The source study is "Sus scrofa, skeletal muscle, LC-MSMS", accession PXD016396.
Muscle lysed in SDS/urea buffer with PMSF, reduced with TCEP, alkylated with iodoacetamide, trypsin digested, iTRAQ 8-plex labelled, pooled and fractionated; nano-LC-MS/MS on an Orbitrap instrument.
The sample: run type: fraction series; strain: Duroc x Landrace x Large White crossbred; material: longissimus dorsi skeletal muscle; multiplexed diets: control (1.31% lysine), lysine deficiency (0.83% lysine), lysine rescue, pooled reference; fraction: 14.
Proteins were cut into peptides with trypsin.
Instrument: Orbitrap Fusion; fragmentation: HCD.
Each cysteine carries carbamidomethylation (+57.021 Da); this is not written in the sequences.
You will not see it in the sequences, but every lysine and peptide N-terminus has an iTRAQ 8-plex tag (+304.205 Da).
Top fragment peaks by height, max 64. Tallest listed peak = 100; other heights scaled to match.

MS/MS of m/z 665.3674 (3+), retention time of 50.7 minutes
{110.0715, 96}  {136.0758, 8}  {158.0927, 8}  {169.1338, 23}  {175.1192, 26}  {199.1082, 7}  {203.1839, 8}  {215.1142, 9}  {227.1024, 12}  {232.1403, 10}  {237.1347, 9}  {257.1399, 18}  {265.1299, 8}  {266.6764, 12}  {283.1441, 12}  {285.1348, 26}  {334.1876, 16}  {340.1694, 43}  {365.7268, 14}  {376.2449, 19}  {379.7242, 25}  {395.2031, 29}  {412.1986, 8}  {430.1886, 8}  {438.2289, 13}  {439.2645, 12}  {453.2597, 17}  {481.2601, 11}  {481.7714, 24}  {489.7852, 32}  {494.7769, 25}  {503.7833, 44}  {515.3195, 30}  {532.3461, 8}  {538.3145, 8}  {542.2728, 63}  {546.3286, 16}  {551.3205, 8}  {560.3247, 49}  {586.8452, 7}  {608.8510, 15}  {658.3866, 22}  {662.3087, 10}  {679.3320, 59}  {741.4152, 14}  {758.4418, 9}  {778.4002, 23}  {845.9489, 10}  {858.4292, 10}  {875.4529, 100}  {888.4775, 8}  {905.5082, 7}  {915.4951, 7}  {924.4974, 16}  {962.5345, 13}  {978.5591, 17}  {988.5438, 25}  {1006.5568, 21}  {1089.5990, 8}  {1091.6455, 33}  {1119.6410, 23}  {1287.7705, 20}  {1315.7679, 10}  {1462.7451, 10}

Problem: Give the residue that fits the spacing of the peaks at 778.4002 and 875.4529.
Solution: For a gap of 97.0527, the match is proline (P), with residue mass 97.0528.

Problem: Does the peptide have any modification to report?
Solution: No, nothing to report.

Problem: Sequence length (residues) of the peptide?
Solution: Length: 14 residues.

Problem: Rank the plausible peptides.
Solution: ARPEFTLPVHFYGR (prob. 0.99)

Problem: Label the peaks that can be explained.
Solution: 875.4529 [y7], 110.0715 [Imm-H], 542.2728 [y4], 679.3320 [y5], 560.3247 [b7^2], 503.7833 [b6^2], 340.1694 [y5^2], 1091.6455 [a7], 515.3195 [b2-NH3], 395.2031 [y3], 175.1192 [y1], 285.1348 [int(HF)], 988.5438 [y8], 379.7242 [b4^2], 494.7769 [y8^2], 1119.6410 [b7], 778.4002 [y6], 658.3866 [b9^2], 1006.5568 [b6], 1287.7705 [a9], 376.2449 [b1], 257.1399 [int(HF-CO)], 978.5591 [a6], 453.2597 [b5^2], 334.1876 [int(PVH)], 608.8510 [b8^2], 741.4152 [b4-NH3], 438.2289 [y7^2], 266.6764 [b2^2], 227.1024 [int(PE)], 1462.7451 [y12], 232.1403 [y2], 1315.7679 [b9], 858.4292 [y7-NH3], 662.3087 [y5-NH3], 758.4418 [b4], 237.1347 [int(VH)], 215.1142 [y2-NH3], 551.3205 [b7-H2O^2], 888.4775 [b5-NH3], 158.0927 [y1-NH3], 532.3461 [b2], 1089.5990 [y9], 136.0758 [Imm-Y], 905.5082 [b5], 199.1082 [int(PE-CO)]

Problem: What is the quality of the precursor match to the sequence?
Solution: The expected m/z is 665.3686, making the error -1.9 ppm.

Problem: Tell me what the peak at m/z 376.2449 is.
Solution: That's b1 at m/z 376.2449, in other words the first residue (A), charge 1+.